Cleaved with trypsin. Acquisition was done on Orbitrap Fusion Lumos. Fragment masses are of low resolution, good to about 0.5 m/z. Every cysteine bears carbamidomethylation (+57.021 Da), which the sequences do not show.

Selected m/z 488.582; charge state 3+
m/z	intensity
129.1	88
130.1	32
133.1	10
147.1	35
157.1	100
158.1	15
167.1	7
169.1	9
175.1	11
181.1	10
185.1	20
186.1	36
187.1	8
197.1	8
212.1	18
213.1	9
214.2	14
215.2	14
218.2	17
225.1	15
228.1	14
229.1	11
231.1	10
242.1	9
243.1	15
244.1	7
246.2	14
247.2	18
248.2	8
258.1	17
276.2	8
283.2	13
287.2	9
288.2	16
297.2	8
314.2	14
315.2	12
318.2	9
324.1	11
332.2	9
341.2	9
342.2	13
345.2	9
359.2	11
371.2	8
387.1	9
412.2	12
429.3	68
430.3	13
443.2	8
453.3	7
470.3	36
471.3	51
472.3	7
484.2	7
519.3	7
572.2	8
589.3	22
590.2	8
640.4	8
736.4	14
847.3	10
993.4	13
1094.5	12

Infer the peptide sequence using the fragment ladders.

Precursor: m/z 488.582; charge: 3+; neutral mass: 1462.724 Da.

From the C-terminus, the y series, with water plus one proton (19.018) as its origin:
y1 147.1: +128.1 = K/Q
y2 218.2: +71.1 = A
y3 332.2: +114.0 = N
y4 429.3: +97.1 = P
y5 589.3: +160.0 = C(+57.02)
y6 736.4: +147.1 = F
y8 993.4: +257.0 = tentatively A + W, or C(+57.02) + P, or E + K/Q, or R + T, order unknown
y9 1094.5: +101.1 = T
Delta mass, final y ion to intact peptide (MH+): 369.2 = unidentified residues

b ladder as read from the N-terminus, with a proton (1.007) as the base:
b2 185.1: +184.1 = tentatively A + L/I, or P + S, order unknown
b3 242.1: +57.0 = G
b5 471.3: +229.2 = tentatively D + N, or K/Q + T, order unknown

Across the two ladders, b 242.1 to the complement of y 1094.5: 128.1 = K/Q

These singly charged ions give only part of the sequence: [184.1 Da]G(K/Q)T[257.0 Da]FCPNA(K/Q).

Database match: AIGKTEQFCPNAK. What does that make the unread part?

184.1: AI, 184.121 by calculation
257.0: EQ, 257.101 by calculation
The peptide's calculated mass is 1462.724 Da.

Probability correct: 99%
Identified fragments:
ion	m/z
a2	157.1
y1-H2O	129.1
y4	429.3
b5	471.3
y1	147.1
y5	589.3
b2	185.1
y2	218.2
a3	214.2
y6	736.4
y3-H2O	314.2
y8	993.4
y4 iso1	430.3
y4-NH3	412.2
y9	1094.5
b3	242.1
y3	332.2
y5 iso1	590.2
y11++	640.4
y5-NH3	572.2
b2-H2O	167.1
b5 iso1	472.3
b5-H2O	453.3